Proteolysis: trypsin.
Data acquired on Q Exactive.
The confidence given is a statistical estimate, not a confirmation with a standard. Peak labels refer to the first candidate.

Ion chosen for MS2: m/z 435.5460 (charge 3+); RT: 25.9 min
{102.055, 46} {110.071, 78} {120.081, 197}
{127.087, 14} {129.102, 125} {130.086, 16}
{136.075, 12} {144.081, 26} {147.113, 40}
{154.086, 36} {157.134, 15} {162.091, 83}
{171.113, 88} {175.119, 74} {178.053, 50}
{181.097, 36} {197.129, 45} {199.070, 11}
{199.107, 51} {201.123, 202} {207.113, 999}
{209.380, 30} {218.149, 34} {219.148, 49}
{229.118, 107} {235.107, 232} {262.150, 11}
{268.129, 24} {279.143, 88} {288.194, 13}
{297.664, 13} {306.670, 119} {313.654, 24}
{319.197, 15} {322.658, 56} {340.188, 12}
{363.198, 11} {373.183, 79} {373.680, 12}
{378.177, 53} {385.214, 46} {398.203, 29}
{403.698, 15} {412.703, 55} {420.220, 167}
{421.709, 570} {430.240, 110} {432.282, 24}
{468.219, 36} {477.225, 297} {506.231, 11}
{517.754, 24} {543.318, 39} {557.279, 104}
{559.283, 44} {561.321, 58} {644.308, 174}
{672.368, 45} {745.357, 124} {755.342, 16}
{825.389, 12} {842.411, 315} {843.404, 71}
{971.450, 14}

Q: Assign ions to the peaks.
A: 102.06 = Imm-E | 110.07 = Imm-H | 120.08 = Imm-F | 171.11 = PT-CO internal | 175.12 = y1 | 181.10 = PT-H2O internal | 199.11 = PT internal | 201.12 = VE-CO internal | 207.11 = a2 | 229.12 = VE internal | 235.11 = b2 | 262.15 = y2 | 279.14 = y5++ | 313.65 = y6-H2O++ | 322.66 = y6++ | 363.20 = y3 | 373.18 = y7++ | 412.70 = y8-H2O++ | 420.22 = y4 | 421.71 = y8++ | 477.23 = y9-H2O++ | 557.28 = y5 | 644.31 = y6 | 745.36 = y7 | 825.39 = y8-NH3 | 842.41 = y8 | 971.45 = y9

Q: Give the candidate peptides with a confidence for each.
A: SFVEPTSHGTSR - 0.99

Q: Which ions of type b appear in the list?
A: b2.

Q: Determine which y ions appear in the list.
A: y1, y2, y3, y4, y5, y6, y7, y8 and y9.

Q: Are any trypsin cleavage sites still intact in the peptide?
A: No missed sites.

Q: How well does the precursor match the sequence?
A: The deviation from the calculated m/z of 435.5458 is +0.4 ppm.